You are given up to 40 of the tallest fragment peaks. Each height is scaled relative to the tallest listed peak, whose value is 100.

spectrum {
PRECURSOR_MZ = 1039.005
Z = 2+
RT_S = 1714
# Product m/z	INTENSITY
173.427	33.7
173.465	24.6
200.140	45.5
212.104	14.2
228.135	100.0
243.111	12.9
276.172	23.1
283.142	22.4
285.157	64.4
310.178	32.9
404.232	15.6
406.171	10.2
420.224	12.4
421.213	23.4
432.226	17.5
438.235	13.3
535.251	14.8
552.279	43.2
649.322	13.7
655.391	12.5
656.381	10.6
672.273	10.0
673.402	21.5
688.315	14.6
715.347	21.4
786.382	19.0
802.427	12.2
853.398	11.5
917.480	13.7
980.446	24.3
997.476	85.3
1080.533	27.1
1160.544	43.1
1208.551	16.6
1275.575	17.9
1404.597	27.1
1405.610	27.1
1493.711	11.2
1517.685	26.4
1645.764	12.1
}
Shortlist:
1. NLGFKIEDYPNAYNQYK, probability 0.99
Modifications: none; Formula: C96H137N23O29; Monoisotopic mass: 2075.9953 Da; Cleavages seen: 13 of 16; Source protein: DegT/DnrJ/EryC1/StrS aminotransferase family protein (HMPREF0397_1958, D5RFH3); Residues: 366-382; Organism: Fusobacterium nucleatum; Residues whose order the peaks leave open: N1-L2, P10-N11, Y16-K17
Peak assignments: a2 (200.140), int. PN (212.104), b2 (228.135), int. NQ (243.111), int. FK (276.172), int. PNA (283.142), b3 (285.157), y2 (310.178), a4 (404.232), int. YNQ (406.171), y3-H2O (420.224), y3-NH3 (421.213), b4 (432.226), y3 (438.235), y4-NH3 (535.251), y4 (552.279), b6-H2O (655.391), b6-NH3 (656.381), b6 (673.402), y5 (715.347), y6 (786.382), b8 (917.480), y8-NH3 (980.446), y8 (997.476), b9 (1080.533), y9 (1160.544), y10 (1275.575), y11 (1404.597), y11 M+1 (1405.610), y12 (1517.685), y13 (1645.764)

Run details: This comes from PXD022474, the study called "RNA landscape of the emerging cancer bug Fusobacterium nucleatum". Species: Fusobacterium nucleatum subsp. nucleatum ATCC 23726. Sample conditions: strain: ATCC 23726. Digestion of the proteins employed trypsin. Fragment spectra were generated by HCD and measured on Orbitrap Fusion.